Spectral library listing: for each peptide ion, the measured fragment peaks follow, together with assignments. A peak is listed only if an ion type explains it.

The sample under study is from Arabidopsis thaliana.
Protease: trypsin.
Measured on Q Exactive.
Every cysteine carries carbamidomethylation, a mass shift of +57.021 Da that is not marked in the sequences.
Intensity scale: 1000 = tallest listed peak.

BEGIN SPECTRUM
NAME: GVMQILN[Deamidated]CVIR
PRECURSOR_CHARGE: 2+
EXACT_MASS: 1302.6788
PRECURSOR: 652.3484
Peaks
529.2826 63 = b5
662.3329 324 = y5
775.4119 1000 = y6
888.4971 890 = y7
999.5323 212 = y8-NH3
1016.5569 389 = y8
1147.5972 239 = y9
END SPECTRUM
ID confidence: highly likely